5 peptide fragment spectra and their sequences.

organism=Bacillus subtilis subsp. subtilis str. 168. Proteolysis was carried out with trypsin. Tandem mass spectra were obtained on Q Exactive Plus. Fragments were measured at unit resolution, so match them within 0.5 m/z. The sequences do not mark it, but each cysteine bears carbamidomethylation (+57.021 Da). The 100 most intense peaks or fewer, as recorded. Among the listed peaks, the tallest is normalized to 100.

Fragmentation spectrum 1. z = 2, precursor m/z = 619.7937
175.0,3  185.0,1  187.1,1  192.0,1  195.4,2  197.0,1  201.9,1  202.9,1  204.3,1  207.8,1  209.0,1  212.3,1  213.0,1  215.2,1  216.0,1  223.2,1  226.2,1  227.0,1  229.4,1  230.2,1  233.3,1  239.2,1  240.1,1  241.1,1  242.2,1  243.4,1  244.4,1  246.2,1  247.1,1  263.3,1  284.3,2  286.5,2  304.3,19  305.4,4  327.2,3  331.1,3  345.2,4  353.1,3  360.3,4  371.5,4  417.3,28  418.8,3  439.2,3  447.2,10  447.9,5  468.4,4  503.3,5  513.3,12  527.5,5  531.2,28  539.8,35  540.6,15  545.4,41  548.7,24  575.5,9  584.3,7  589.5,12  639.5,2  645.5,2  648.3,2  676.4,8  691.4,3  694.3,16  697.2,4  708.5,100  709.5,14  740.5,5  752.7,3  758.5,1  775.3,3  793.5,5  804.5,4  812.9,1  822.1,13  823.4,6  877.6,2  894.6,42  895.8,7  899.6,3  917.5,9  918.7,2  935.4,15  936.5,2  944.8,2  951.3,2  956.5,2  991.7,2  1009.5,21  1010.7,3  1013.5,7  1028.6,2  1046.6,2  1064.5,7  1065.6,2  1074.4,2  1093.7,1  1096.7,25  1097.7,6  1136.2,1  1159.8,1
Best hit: AASDWYQIER [99%]
Interpreted peaks:
175.0	y1
304.3	y2
417.3	y3
545.4	y4
708.5	y5
894.6	y6
447.9	y6^2
1009.5	y7
1096.7	y8
548.7	y8^2
345.2	b4
531.2	b5
694.3	b6
935.4	b8
1064.5	b9
527.5	y4-H2O
691.4	y5-NH3
991.7	y7-H2O
539.8	y8-H2O^2
575.5	y9-H2O^2
327.2	b4-H2O
513.3	b5-H2O
676.4	b6-H2O
804.5	b7-H2O
917.5	b8-H2O
503.3	a5
709.5	y5 13C
895.8	y6 13C
936.5	b8 13C
1065.6	b9 13C
1097.7	y8 13C

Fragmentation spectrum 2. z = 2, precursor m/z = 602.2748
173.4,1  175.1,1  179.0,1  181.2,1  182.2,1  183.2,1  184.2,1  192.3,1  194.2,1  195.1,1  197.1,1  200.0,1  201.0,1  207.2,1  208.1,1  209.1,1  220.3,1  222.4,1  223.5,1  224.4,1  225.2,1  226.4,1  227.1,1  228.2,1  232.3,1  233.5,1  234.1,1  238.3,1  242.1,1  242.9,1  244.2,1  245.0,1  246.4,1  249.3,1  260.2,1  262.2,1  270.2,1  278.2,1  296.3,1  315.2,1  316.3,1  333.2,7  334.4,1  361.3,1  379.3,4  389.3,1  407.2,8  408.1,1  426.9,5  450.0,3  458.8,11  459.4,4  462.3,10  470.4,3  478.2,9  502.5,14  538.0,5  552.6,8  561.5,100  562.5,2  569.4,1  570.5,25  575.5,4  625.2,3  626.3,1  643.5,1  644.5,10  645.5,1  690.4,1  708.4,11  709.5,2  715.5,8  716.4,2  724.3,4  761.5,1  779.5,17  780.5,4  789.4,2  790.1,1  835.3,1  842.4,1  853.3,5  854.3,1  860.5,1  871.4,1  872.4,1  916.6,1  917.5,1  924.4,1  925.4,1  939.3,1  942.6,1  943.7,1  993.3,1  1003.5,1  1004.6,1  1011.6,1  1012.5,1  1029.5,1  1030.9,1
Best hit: EASHAM[Oxidation]VEASR [99%]
Interpreted peaks:
333.2	y3
462.3	y4
561.5	y5
708.4	y6
779.5	y7
458.8	y8^2
502.5	y9^2
538.0	y10^2
407.2	b4-H2O
478.2	b5-H2O
625.2	b6-H2O
724.3	b7-H2O
853.3	b8-H2O
408.1	b4-H2O 13C
562.5	y5 13C
626.3	b6-H2O 13C
709.5	y6 13C
780.5	y7 13C
854.3	b8-H2O 13C

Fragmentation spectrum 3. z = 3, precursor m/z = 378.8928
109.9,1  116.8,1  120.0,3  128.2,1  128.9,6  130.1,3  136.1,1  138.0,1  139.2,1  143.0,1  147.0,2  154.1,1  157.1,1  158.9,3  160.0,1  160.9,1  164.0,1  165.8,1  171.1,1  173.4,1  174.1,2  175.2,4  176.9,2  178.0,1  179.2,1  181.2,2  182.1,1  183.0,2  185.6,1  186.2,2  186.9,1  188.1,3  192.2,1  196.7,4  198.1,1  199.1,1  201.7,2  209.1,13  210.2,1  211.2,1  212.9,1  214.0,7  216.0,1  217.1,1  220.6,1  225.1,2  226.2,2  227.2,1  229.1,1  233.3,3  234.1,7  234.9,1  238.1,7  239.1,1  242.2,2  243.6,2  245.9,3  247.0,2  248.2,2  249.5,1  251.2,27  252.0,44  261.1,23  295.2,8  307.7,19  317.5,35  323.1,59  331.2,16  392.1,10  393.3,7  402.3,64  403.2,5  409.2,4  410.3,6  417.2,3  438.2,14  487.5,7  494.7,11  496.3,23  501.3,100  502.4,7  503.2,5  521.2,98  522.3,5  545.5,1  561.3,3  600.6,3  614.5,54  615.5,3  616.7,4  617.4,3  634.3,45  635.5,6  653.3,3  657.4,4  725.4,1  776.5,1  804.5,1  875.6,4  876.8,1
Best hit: EGYQRIKIK [98%]
Interpreted peaks:
147.0	y1
501.3	y4
251.2	y4^2
657.4	y5
634.3	b5
317.5	b5^2
875.6	b7
438.2	b7^2
494.7	b8^2
502.4	y4 13C
635.5	b5 13C
876.8	b7 13C

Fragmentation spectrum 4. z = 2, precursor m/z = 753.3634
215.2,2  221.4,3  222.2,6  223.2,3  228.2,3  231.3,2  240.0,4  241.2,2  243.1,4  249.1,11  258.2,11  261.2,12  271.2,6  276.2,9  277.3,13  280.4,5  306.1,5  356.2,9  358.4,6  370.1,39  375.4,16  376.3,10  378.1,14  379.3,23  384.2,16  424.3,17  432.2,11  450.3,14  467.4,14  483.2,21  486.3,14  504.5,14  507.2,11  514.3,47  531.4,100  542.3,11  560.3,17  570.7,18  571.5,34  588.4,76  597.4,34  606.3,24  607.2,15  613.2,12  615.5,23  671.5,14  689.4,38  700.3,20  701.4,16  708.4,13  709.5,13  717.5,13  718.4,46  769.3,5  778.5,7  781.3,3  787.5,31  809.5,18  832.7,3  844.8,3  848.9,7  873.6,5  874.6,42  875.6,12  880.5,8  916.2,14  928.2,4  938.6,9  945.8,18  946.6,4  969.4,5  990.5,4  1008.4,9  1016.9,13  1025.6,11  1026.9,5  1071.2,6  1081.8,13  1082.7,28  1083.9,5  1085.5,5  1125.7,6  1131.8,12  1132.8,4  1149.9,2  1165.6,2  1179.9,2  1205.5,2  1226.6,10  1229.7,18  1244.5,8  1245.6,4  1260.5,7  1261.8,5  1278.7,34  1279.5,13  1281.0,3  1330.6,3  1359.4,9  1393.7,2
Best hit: YIM[Oxidation]GSEVTEVYAK [90%]
Interpreted peaks:
809.5	y7
938.6	y8
1025.6	y9
1082.7	y10
1229.7	y11
615.5	y11^2
277.3	b2
424.3	b3
1125.7	b10
778.5	b7-H2O

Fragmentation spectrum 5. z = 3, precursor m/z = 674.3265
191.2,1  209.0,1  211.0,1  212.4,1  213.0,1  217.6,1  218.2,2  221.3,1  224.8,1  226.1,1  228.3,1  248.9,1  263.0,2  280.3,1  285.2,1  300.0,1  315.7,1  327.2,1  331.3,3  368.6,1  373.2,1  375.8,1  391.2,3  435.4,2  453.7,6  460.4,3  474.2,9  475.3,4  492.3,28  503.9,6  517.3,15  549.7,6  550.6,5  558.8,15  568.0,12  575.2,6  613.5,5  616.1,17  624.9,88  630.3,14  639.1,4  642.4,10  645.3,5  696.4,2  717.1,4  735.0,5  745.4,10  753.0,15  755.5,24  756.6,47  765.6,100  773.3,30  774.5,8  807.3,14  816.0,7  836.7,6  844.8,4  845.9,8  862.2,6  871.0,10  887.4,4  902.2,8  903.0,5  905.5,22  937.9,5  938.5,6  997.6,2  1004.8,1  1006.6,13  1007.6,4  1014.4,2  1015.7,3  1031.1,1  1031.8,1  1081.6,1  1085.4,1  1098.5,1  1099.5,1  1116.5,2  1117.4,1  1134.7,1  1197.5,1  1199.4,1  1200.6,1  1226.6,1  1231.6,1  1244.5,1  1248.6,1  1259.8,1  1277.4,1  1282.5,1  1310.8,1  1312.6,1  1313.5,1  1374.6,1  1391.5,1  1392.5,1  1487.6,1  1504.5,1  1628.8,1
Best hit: FDQTPALNQTCDIGEIAK [99%]
Interpreted peaks:
218.2	y2
331.3	y3
460.4	y4
517.3	y5
745.4	y7
905.5	y8
1006.6	y9
503.9	y9^2
568.0	y10^2
624.9	y11^2
717.1	y13^2
765.6	y14^2
816.0	y15^2
263.0	b2
391.2	b3
492.3	b4
773.3	b7
1015.7	b9
639.1	b11^2
696.4	b12^2
753.0	b13^2
845.9	b15^2
613.5	y6-NH3
616.1	y11-H2O^2
756.6	y14-H2O^2
871.0	y16-H2O^2
474.2	b4-H2O
642.4	b6-H2O
755.5	b7-H2O
549.7	b10-H2O^2
558.8	b10^2 or y10-H2O^2
807.3	y15-H2O^2 or y15-NH3^2
475.3	b4-H2O 13C
774.5	b7 13C
1007.6	y9 13C